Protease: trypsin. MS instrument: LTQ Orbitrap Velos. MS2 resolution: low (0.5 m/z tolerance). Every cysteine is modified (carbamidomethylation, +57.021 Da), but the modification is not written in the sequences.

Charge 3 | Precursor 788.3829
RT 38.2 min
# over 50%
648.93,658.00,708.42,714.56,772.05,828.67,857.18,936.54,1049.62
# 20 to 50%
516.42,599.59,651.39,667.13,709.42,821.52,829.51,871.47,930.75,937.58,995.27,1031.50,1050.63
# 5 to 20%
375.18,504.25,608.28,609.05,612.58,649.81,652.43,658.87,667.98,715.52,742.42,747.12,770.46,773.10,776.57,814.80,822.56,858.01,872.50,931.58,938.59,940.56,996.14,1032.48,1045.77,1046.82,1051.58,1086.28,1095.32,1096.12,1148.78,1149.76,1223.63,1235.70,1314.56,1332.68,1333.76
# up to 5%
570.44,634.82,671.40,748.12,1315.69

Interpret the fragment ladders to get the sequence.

The precursor appears at m/z 788.3829 with charge 3+; its neutral mass is 2362.127 Da.

y-ion series, C-terminus onward, starting at 19.018 (water plus a proton):
y? 375.18: +356.16 = a gap (residues unknown)
y? 504.25: +129.07 = E
y? 651.39: +147.14 = F
y? 708.42: +57.03 = G
y? 821.52: +113.10 = L/I
y? 936.54: +115.02 = D
y? 1049.62: +113.08 = L/I
y? 1148.78: +99.16 = V
y? 1235.70: +86.92 = S
y? 1332.68: +96.98 = P
Beyond the last y ion, up to the whole peptide (MH+): 1030.45 = a gap (residues unknown)

The b series goes from the N-terminus, and its starting value is a proton (1.007):
b? 570.44: +569.43 = a gap (residues unknown)
b? 671.40: +100.96 = T
b? 742.42: +71.02 = A
b? 871.47: +129.05 = E
b? 1031.50: +160.03 = C(+57.02)
b? 1314.56: +283.06 = tentatively P + W, order unknown

Result: [569.43]TAECPSVLDLGFE[356.16], incomplete where a mass is shown. L = Leu or Ile.

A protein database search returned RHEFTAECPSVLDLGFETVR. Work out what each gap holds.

Gap 569.43 -> RHEF (569.271)
Gap 356.16 -> TVR (356.217)
Its calculated mass is 2362.138 Da, and the precursor gives 2362.127.

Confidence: high, 99%
Explained peaks:
375.18,y3 +TVR
504.25,y4 +E
651.39,y5 +F
708.42,y6 +G
821.52,y7 +L
936.54,y8 +D
1049.62,y9 +L
1148.78,y10 +V
1235.70,y11 +S
1332.68,y12 +P
667.13,y12(2+)
747.12,y13(2+) +C
570.44,b4
671.40,b5 +T
742.42,b6 +A
871.47,b7 +E
1031.50,b8 +C
516.42,b8(2+)
608.28,b10(2+) +PS
1314.56,b11 +V
658.00,b11(2+)
714.56,b12(2+) +L
772.05,b13(2+) +D
828.67,b14(2+) +L
857.18,b15(2+) +G
930.75,b16(2+) +F
995.27,b17(2+) +E
1045.77,b18(2+) +T
648.93,b11-H2O(2+)
1095.32,b19(2+) or y19-H2O(2+)
652.43,y5 iso1
709.42,y6 iso1
822.56,y7 iso1
872.50,b7 iso1
937.58,y8 iso1
1032.48,b8 iso1
1050.63,y9 iso1
1333.76,y12 iso1